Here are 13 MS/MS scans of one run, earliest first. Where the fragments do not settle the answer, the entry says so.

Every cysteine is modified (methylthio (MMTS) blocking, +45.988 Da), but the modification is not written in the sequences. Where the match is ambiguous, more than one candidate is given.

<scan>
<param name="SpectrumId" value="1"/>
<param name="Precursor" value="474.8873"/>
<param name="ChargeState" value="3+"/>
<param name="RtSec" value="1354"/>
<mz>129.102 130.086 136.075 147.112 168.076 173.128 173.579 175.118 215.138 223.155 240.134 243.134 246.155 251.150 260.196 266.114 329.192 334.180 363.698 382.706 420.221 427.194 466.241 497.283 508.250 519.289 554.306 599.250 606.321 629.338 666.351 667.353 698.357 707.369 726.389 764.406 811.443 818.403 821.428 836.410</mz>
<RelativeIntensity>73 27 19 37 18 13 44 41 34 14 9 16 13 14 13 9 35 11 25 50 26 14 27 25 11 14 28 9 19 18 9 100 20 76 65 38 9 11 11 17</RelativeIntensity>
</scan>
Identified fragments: [(147.112, "y1+ +K"), (260.196, "y2+ +I"), (666.351, "y5+ +YNE"), (129.102, "y1-H2O+"), (130.086, "y1-NH3+"), (240.134, "b2-NH3+"), (136.075, "imm. Y")]
Best hit: KQCVDHYNEIK, 0.90
Modifications: only the fixed ones | Calculated mass: 1421.6432 Da | Backbone bonds with an ion: 3 of 10 | Protein match: NADH dehydrogenase [ubiquinone] 1 alpha subcomplex subunit 10, mitochondrial (Ndufa10, Q99LC3)

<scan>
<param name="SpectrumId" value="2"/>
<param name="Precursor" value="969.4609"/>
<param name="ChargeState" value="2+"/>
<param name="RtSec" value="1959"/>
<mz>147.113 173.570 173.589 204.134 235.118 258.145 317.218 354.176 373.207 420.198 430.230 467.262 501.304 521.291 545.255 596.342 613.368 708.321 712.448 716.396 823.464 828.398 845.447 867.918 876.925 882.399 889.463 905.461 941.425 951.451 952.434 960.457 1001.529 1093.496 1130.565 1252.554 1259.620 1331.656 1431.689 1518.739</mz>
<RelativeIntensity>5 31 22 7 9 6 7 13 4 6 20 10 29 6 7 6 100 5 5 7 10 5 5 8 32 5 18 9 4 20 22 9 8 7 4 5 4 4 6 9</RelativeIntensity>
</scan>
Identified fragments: [(147.113, "y1+ +K"), (204.134, "y2+ +G"), (317.218, "y3+ +L"), (501.304, "y5+ +PS"), (716.396, "y8+ +GSA"), (845.447, "y9+ +E"), (1001.529, "y11+ +GV"), (1130.565, "y12+ +E"), (1259.620, "y13+ +E"), (1431.689, "y15+ +TA"), (1518.739, "y16+ +S"), (828.398, "y17++ +H"), (876.925, "y18++ +P"), (420.198, "b4+"), (1093.496, "b11+"), (867.918, "y18-H2O++"), (960.457, "precursor-H2O++"), (258.145, "internal SLG")]
Best hit: NAPHSTAEEGVEGSAPSLGK, 0.99
Modifications: none | Calculated mass: 1936.9126 Da | Backbone bonds with an ion: 13 of 19 | Protein match: Fibroblast growth factor-binding protein 1 (Fgfbp1, O70514)

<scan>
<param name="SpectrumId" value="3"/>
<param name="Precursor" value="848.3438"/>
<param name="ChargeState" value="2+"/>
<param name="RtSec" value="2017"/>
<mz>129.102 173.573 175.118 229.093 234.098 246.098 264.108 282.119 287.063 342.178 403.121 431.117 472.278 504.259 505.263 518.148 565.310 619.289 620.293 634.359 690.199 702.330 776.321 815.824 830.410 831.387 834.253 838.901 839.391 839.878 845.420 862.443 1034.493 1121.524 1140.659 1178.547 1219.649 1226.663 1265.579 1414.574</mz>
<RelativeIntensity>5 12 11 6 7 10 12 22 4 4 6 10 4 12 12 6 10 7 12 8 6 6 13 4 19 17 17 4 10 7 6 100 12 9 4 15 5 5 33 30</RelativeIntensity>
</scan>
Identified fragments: [(175.118, "y1+ +R"), (565.310, "y4+ +YNL"), (862.443, "y7+ +PAE"), (1034.493, "y9+ +GD"), (1121.524, "y10+ +S"), (1178.547, "y11+ +G"), (1265.579, "y12+ +S"), (1414.574, "y13+ +C"), (776.321, "y14++ +H"), (282.119, "b3+ +GSH"), (431.117, "b4+ +C"), (518.148, "b5+ +S"), (834.253, "b9+"), (845.420, "y7-NH3+"), (264.108, "b3-H2O+"), (403.121, "a4+"), (287.063, "internal HC")]
Best hit: GSHCSGSGDPAEYNLR, 0.99
Modifications: only the fixed ones | Calculated mass: 1694.6777 Da | Backbone bonds with an ion: 9 of 15

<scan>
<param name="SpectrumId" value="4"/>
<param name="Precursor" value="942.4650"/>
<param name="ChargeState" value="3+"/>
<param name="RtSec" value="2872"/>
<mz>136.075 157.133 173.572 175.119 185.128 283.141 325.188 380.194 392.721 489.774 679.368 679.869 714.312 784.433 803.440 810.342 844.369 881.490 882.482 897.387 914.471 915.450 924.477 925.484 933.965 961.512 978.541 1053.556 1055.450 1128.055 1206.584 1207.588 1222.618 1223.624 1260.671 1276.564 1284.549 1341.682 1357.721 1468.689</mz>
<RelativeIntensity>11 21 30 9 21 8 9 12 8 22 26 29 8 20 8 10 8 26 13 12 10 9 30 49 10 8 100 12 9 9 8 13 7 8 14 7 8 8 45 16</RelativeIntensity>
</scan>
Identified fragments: [(175.119, "y1+ +R"), (784.433, "y7+"), (392.721, "y7++"), (881.490, "y8+ +P"), (978.541, "y9+ +P"), (489.774, "y9++"), (1260.671, "y12+ +PGQ"), (1357.721, "y13+ +P"), (679.368, "y13++"), (1206.584, "y23++"), (185.128, "b2+ +AI"), (961.512, "y9-NH3+"), (325.188, "b4-H2O+"), (157.133, "a2+"), (283.141, "internal PGQ"), (380.194, "internal QPPG"), (679.869, "y13++ iso1")]
Best hit: AIASASASGPCIHQQPPGQPPPPQLSSR, 0.90
Modifications: only the fixed ones | Calculated mass: 2824.3749 Da | Backbone bonds with an ion: 8 of 27 | Protein match: UDP-galactose translocator (Slc35a2, Q9R0M8)

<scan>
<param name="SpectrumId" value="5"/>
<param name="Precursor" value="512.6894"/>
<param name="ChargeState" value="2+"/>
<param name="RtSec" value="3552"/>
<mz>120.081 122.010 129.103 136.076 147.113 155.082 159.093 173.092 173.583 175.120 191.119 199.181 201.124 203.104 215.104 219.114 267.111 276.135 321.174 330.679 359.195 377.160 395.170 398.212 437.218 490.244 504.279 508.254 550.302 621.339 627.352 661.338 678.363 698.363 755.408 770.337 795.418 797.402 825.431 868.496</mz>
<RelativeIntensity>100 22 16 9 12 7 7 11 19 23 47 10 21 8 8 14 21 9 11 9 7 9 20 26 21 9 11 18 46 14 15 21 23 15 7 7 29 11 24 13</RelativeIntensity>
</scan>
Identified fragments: [(267.111, "b2+ +EH"), (395.170, "b3+ +Q"), (508.254, "b4+ +L"), (621.339, "b5+ +L"), (770.337, "b6+ +C"), (377.160, "b3-H2O+"), (490.244, "b4-H2O+")]
Best hit: EHQLLCCS, 0.90
Modifications: only the fixed ones | Calculated mass: 1023.3646 Da | Backbone bonds with an ion: 5 of 7

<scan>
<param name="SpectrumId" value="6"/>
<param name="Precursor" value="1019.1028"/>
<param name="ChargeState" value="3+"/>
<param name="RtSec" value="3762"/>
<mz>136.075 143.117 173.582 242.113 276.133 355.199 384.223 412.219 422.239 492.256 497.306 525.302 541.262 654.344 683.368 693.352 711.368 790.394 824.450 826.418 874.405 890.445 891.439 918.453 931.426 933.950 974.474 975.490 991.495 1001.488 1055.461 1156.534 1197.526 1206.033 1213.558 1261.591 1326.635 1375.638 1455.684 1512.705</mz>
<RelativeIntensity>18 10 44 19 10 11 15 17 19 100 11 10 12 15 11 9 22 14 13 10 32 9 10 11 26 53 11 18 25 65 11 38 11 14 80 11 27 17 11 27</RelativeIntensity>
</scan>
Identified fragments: [(384.223, "b4+"), (790.394, "b17++"), (890.445, "b19++ +AE"), (1206.033, "b24++"), (693.352, "b7-NH3+"), (1197.526, "b24-NH3++"), (136.075, "imm. Y")]
Best hit: KSPATPQAKPDGAAGMAAEEEEDEYSGGLC, 0.60

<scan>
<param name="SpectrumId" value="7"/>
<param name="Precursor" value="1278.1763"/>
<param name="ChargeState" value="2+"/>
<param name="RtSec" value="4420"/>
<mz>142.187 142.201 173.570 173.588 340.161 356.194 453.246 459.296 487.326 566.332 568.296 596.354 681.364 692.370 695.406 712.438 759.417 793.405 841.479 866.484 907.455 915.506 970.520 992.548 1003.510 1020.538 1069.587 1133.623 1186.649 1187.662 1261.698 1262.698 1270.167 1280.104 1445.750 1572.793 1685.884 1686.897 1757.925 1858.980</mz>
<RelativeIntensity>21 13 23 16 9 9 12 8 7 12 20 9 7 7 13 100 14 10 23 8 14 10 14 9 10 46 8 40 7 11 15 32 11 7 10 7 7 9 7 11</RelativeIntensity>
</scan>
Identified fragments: [(459.296, "y4+"), (596.354, "y5+ +H"), (759.417, "y6+ +Y"), (915.506, "y8+ +GV"), (1186.649, "y11+ +GTL"), (1572.793, "y14+ +QEE"), (1685.884, "y15+ +L"), (356.194, "b3+ +NLQ"), (681.364, "b6-NH3+"), (1686.897, "y15+ iso1")]
Best hit: NLQTQLTALQEEGTLGVYHAQLK, 0.90
Modifications: none | Calculated mass: 2554.3391 Da | Backbone bonds with an ion: 8 of 22 | Protein match: Golgb1 protein (Golgb1, B2RWW2)

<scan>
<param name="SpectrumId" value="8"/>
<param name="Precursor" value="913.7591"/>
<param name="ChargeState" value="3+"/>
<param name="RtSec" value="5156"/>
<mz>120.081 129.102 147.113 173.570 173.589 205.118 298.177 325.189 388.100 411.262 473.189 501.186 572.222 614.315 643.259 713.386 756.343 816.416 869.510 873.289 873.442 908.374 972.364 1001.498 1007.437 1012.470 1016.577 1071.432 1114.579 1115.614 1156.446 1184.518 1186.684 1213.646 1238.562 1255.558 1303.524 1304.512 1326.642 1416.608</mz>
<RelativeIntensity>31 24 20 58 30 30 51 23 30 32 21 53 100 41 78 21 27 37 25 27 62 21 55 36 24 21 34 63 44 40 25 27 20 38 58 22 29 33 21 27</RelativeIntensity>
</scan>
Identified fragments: [(147.113, "y1+ +K"), (1012.470, "y9+"), (1238.562, "y11+ +PE"), (129.102, "y1-H2O+"), (120.081, "imm. F")]
Best hit: IDATQVEVNPFGETPEGQVVCFDAK, 0.60

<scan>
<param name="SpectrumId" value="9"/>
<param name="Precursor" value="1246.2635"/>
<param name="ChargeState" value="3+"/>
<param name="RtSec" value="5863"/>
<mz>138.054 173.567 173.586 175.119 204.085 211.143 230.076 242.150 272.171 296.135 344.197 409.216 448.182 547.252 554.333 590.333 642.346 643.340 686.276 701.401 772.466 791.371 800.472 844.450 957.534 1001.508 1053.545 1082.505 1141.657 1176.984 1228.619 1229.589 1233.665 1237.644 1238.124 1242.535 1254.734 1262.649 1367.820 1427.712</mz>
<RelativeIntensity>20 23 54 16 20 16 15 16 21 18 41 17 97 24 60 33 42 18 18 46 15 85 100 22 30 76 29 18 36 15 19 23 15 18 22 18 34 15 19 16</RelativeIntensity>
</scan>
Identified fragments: [(175.119, "y1+ +R"), (844.450, "y7+"), (957.534, "y8+ +L"), (1141.657, "y10+ +AL"), (1254.734, "y11+ +L"), (1367.820, "y12+ +I"), (296.135, "b3+ +SAH"), (409.216, "b4+ +L"), (686.276, "b6+ +CQ")]
Best hit: SAHLCQPEGIHICDGTEAENTAILALLEEQGLIR, 0.90
Modifications: only the fixed ones | Calculated mass: 3735.7729 Da | Backbone bonds with an ion: 9 of 33 | Protein match: Phosphoenolpyruvate carboxykinase [GTP], mitochondrial (Pck2, Q8BH04)

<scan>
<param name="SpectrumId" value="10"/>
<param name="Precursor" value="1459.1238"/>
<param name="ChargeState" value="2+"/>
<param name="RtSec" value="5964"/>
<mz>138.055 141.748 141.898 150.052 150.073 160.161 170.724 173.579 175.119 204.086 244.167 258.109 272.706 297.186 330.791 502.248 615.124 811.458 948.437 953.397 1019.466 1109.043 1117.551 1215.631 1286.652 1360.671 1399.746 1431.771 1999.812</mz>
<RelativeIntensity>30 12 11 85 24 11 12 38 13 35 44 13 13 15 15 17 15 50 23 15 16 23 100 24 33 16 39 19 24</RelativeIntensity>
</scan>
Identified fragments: [(244.167, "y2+ +PK"), (502.248, "y4+ +EE"), (811.458, "y7+ +PLV"), (1215.631, "y10+ +EFQ"), (1286.652, "y11+ +A"), (1399.746, "y12+ +L"), (1117.551, "y20++"), (1109.043, "y20-NH3++")]
Best hit: CCAEANPPACYGTVLAEFQPLVEEPK, 0.90
Modifications: only the fixed ones | Calculated mass: 2916.2335 Da | Backbone bonds with an ion: 7 of 25 | Protein match: Albumin (Alb, P07724)

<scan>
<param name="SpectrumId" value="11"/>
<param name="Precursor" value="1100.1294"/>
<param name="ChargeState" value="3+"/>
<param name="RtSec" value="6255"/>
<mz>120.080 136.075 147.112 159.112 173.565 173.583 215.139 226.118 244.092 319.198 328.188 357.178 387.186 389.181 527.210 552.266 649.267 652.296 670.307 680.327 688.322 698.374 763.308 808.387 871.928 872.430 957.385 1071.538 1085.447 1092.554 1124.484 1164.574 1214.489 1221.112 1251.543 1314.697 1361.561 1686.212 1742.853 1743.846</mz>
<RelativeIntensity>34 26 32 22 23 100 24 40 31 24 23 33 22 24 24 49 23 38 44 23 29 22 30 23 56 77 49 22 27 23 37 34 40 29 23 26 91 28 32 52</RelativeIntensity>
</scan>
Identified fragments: [(147.112, "y1+ +K"), (552.266, "y4+ +FEE"), (680.327, "y5+ +Q"), (808.387, "y6+ +Q"), (957.385, "y7+ +C"), (1085.447, "y8+ +Q"), (1214.489, "y9+ +E"), (1361.561, "y10+ +F"), (688.322, "b6+"), (387.186, "y3-H2O+"), (670.307, "b6-H2O+"), (215.139, "a2+"), (357.178, "internal LDQ"), (389.181, "internal PQY"), (649.267, "internal PQYME"), (763.308, "internal PQYMEN"), (120.080, "imm. F"), (136.075, "imm. Y")]
Best hit: ELDQTTPQYMENMEQVFEQCQQFEEK, 0.90
Modifications: only the fixed ones | Calculated mass: 3297.3611 Da | Backbone bonds with an ion: 9 of 25 | Protein match: Protein kinase C and casein kinase substrate in neurons protein 2 (Pacsin2, Q9WVE8)

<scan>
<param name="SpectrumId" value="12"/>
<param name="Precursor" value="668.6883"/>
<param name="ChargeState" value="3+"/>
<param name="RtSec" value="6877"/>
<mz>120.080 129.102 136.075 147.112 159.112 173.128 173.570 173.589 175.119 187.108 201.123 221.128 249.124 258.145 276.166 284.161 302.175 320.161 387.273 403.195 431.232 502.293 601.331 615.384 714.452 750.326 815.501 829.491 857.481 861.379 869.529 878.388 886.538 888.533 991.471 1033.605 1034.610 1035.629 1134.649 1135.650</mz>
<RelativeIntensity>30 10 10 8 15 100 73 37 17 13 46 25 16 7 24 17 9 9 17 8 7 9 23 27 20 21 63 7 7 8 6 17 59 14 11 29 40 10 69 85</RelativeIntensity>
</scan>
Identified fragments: [(175.119, "y1+ +R"), (276.166, "y2+ +T"), (601.331, "y5+ +PID"), (750.326, "y6+ +C"), (878.388, "y7+ +Q"), (991.471, "y8+ +L"), (187.108, "b2+ +SV"), (258.145, "b3+ +A"), (159.112, "a2+")]
Best hit: SVATLILDSLLQCPIDTR, 0.90
Modifications: only the fixed ones | Calculated mass: 2003.0431 Da | Backbone bonds with an ion: 8 of 17 | Protein match: Actin-related protein 10 (Actr10, Q9QZB7)
Looks chimeric with: TVTFATVIDIVR, 2+, precursor 667.89. Ions: b2+ 201.123, y3+ 387.273, y5+ 615.384, y6+ 714.452, y7+ 815.501, y8+ 886.538, y9+ 1033.605, y10+ 1134.649

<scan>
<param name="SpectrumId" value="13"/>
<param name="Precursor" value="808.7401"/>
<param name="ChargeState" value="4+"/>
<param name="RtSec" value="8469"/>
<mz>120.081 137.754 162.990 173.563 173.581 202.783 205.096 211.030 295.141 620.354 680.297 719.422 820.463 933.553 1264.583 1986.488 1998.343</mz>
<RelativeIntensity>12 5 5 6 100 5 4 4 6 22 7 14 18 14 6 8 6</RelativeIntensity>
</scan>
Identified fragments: [(620.354, "y6+"), (719.422, "y7+ +V"), (820.463, "y8+ +T"), (933.553, "y9+ +L"), (205.096, "b2+ +GF"), (120.081, "imm. F")]
Best hit: GFSLWAVLFVLGRLLTLILSVLTVGFGLAR, 0.60

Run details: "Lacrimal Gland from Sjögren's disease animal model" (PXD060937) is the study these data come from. The sample was taken from Mus musculus. The study compares the lacrimal gland proteome of a mouse model of Sjögren's disease and aqueous-deficient dry eye with wild-type control mice. Lacrimal glands from 38-week-old male NOD-derived NOR/LtJ mice and age- and sex-matched BALB/c controls were analysed by label-free quantitative proteomics. Conditions of this sample: material: lacrimal gland; strain: BALB/c; health: healthy control; time: 38 weeks of age; extract: urea lysate, S-Trap tryptic digest. Digested with trypsin. How were the spectra acquired? On Orbitrap Fusion ETD, using HCD.